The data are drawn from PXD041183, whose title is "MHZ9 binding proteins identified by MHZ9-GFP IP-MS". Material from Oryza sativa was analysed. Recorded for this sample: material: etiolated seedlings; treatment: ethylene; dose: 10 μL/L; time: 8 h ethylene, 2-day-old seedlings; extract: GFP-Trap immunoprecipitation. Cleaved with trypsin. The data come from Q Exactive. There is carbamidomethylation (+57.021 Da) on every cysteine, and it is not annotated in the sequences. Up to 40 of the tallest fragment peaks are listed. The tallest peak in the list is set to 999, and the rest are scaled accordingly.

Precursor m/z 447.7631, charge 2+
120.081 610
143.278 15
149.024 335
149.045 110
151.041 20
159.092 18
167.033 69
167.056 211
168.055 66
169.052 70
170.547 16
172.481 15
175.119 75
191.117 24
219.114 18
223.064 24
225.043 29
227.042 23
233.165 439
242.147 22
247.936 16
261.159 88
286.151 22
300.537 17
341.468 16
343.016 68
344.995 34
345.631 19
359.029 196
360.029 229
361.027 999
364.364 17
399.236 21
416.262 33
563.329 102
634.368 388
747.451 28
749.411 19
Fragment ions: y1 (175.119), y3 (416.262), y4 (563.329), y5 (634.368), y6 (747.451), b2 (261.159), y2-NH3 (286.151), y3-NH3 (399.236), a2 (233.165), F immonium (120.081)
Best candidate: FIAFLQR, probability 98%
Cleavages seen: 5 of 6
Protein match: Importin subunit alpha-1b (Os05g0155601, Q9SLX0)
Species: Oryza sativa
Neutral mass: 893.512 Da
Order taken from the database: L5-Q6